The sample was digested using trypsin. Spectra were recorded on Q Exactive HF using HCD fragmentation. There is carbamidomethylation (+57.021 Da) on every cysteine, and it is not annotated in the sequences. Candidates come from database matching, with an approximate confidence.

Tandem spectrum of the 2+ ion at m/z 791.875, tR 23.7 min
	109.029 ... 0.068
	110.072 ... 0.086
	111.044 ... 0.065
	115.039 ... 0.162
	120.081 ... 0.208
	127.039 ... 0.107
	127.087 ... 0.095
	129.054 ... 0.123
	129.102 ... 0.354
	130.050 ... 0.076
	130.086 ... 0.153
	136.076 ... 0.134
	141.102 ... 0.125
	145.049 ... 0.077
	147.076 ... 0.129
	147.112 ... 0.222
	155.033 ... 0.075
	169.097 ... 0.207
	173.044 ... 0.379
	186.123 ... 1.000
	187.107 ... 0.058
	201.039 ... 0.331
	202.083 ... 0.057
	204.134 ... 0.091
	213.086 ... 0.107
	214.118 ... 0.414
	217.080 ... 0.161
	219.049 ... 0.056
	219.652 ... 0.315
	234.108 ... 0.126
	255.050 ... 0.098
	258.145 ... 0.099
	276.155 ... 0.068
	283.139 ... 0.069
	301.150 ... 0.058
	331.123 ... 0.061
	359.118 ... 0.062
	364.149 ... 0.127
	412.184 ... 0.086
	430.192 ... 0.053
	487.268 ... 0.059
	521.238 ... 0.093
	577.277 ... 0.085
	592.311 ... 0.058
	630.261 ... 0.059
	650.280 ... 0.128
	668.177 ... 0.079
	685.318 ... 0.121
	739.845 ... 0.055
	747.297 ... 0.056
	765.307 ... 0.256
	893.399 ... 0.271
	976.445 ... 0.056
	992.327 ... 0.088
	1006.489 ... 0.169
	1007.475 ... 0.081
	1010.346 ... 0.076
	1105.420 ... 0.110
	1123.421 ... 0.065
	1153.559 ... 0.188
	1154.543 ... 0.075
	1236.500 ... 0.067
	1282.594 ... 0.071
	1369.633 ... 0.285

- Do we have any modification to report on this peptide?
  No, none to report.

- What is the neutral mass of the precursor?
  1581.735 Da, which is the difference m/z − 1.00728 multiplied by 2.

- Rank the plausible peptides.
  NVSEFLKDENMEK
Match probability: 99%

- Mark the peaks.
  120.08 = Imm-F; 129.10 = y1-H2O; 130.09 = y1-NH3; 147.11 = y1; 169.10 = VS-H2O internal; 186.12 = a2; 187.11 = VS internal; 214.12 = b2; 217.08 = SE internal; 258.15 = y2-H2O; 276.16 = y2; 283.14 = b3-H2O; 301.15 = b3; 359.12 = DEN internal; 364.15 = SEF internal; 412.18 = b4-H2O; 430.19 = b4; 521.24 = y4; 577.28 = y9^2+; 650.28 = y5; 685.32 = y11^2+; 747.30 = y6-H2O; 765.31 = y6; 893.40 = y7; 1006.49 = y8; 1153.56 = y9; 1282.59 = y10; 1369.63 = y11

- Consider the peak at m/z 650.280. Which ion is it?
  At m/z 650.280 the ion is y5, which denotes the last 5 residues (ENMEK), charge 1+.

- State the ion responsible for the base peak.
  m/z: 186.123 | Ion: a2 | Description: the first 2 residues (NV), charge 1+, minus CO

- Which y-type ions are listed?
  y1, y2, y4, y5, y6, y7, y8, y9, y10 and y11.

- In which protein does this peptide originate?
  Leucine aminopeptidase (LAP, Q8IL11), residues 152 to 164.